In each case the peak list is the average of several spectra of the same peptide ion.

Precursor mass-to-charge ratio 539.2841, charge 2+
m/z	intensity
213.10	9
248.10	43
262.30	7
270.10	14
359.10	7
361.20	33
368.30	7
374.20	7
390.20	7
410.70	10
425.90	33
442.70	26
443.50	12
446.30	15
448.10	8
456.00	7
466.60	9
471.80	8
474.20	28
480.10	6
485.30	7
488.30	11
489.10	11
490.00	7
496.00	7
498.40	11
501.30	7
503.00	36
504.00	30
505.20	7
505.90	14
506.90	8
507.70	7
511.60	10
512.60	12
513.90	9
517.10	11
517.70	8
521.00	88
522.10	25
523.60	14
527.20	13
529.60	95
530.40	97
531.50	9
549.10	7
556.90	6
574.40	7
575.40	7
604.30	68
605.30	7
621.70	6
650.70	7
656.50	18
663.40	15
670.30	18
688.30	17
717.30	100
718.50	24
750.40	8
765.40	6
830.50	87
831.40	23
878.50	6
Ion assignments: b2 248.10 | b3 361.20 | y3 390.20 | b4 474.20 | y4-H2O 485.30 | parent-H2O^2 530.40 | b5 575.40 | y5 604.30 | y5 isotope 605.30 | b6-H2O 670.30 | b6 688.30 | y6 717.30 | y7 830.50 | y7 isotope 831.40
Match: SC(+57.02)IITIQDK
Confidence: 99%
Other contenders: nothing close
PTMs: carbamidomethylation on C2; Chemical formula: C45H80N12O16S; Calculated mass: 1076.5536 Da; Matched intensity: 42%; Source protein: Thioredoxin domain-containing protein C13F5.05, mitochondrial (SPAC13F5.05, O13704); Organism: Schizosaccharomyces pombe; Order not fixed by the main ion series: S1-C2, Q7-K9

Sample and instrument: Species: Schizosaccharomyces pombe. Fragmentation used: CID. The fragment scans are low resolution (about ±0.5 m/z).